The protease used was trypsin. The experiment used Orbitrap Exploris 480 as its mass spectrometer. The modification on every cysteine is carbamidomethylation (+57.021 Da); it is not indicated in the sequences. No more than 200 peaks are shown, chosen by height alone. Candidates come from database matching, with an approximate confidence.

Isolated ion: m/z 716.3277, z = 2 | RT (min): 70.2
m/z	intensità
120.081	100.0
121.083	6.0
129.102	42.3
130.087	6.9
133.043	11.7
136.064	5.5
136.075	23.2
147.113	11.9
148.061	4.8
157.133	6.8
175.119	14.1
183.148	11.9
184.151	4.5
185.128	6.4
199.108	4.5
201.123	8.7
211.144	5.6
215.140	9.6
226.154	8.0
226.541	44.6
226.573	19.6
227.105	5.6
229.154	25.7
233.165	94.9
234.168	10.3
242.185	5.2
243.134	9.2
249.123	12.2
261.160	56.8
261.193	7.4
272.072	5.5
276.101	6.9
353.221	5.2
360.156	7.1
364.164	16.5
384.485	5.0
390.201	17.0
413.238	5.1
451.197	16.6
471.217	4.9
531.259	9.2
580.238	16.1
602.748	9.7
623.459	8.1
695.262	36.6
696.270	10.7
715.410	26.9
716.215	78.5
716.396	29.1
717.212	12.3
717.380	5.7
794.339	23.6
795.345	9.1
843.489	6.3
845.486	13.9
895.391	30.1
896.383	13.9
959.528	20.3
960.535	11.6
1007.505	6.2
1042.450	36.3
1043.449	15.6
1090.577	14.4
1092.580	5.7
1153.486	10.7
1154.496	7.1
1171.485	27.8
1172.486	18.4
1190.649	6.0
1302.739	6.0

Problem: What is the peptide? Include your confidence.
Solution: FLEFTVDESCGK
Confidence in the match: 99%

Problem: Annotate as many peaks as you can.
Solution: 120.08 -> immonium F, 233.17 -> a2, 261.16 -> b2, 129.10 -> y1-18, 695.26 -> y6, 1042.45 -> y9, 895.39 -> y8, 1171.49 -> y10, 794.34 -> y7, 1172.49 -> y10 M+1, 390.20 -> b3, 451.20 -> y4, 364.16 -> y3, 580.24 -> y5, 1043.45 -> y9 M+1, 249.12 -> int. FT, 147.11 -> y1, 133.04 -> immonium C(cam), 1153.49 -> y10-18, 696.27 -> y6 M+1, 234.17 -> a2 M+1, 215.14 -> int. LE-28, 243.13 -> int. LE, 795.35 -> y7 M+1, 201.12 -> int. TV, 1154.50 -> y10-18 M+1, 130.09 -> y1-17, 121.08 -> immonium F M+1

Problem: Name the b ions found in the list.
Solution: b2 and b3.

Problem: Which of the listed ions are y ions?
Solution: y1, y3, y4, y5, y6, y7, y8, y9 and y10.